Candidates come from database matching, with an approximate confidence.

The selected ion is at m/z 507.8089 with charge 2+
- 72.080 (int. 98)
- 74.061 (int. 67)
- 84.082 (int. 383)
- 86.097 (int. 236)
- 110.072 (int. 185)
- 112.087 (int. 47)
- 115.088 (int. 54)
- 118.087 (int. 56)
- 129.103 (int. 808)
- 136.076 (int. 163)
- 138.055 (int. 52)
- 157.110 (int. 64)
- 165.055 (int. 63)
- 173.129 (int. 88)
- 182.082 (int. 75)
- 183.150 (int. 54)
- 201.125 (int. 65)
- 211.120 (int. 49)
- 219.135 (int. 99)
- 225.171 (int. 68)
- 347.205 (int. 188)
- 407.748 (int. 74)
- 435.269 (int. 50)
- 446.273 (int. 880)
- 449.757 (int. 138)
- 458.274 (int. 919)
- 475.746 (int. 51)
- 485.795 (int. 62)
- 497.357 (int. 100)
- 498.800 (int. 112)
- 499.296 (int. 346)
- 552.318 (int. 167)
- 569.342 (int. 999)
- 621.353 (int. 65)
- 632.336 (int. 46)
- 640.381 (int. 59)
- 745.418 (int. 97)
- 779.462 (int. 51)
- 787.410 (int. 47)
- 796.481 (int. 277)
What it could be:
  RLLADARTV (prob. 99%)
Elemental formula: C43H79N15O13 | Theoretical neutral mass: 1013.5982 Da | Share of listed intensity explained: 49% | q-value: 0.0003 | Taxon: Homo sapiens | Precursor neutral mass: 1013.603 Da
Fragment ions: {"569.342": "b5", "446.273": "y4", "499.296": "precursor-NH3++", "796.481": "b7", "86.097": "Imm-L/I", "552.318": "b5-NH3", "498.800": "precursor-H2O++", "219.135": "y2", "72.080": "Imm-V", "745.418": "y7", "74.061": "Imm-T", "201.125": "y2-H2O", "640.381": "b6", "118.087": "y1", "779.462": "b7-NH3", "112.087": "Imm-R-NH3", "632.336": "y6"}

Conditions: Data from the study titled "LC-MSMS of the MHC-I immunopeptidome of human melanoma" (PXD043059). The sample originates from Homo sapiens. Tissue or cell lysis in CHAPS buffer, MHC I immunoprecipitation with W6/32 antibody beads, acid elution, C18 stage-tip peptide isolation; nanoLC-MS/MS on Orbitrap (Q Exactive HF / HF-X), positive mode, data-dependent acquisition. Sample preparation did not include digestion with a protease.